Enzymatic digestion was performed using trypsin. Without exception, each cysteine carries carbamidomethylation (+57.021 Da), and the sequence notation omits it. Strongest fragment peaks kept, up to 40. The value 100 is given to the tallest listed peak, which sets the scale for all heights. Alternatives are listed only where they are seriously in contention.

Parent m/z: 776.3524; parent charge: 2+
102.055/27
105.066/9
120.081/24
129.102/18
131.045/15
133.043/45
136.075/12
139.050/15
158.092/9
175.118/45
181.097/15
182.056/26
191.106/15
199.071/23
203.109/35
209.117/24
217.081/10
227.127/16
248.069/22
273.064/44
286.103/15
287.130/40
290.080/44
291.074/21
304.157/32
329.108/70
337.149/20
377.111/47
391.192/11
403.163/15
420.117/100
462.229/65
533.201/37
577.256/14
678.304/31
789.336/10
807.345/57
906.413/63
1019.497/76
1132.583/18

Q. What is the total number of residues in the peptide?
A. 13 residues long.

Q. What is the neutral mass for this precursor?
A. The value is 1550.690 Da, the product of (m/z − 1.00728) and 2.

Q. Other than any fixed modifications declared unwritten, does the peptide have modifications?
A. Yes, it has carbamylation on the N-terminus.

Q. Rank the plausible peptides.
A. [Carbamyl]-SCEILVETDASER (fairly confident, 90%)

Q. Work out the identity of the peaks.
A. b3 at 420.117, y9 at 1019.497, y4 at 462.229, y8 at 906.413, y7 at 807.345, y1 at 175.118, Imm-C(cam) at 133.043, b2-H2O at 273.064, int(CE) at 290.080, y2-NH3 at 287.130, b4 at 533.201, y2 at 304.157, y6 at 678.304, Imm-E at 102.055, int(TD-H2O) at 199.071, b2 at 291.074, y10 at 1132.583, b1 at 131.045, int(CEI) at 403.163, y5 at 577.256, y3 at 391.192, int(TD) at 217.081, y7-H2O at 789.336, y1-NH3 at 158.092

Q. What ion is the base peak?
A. Identity of m/z 420.117: b3 - the first 3 residues (SCE), charge 1+.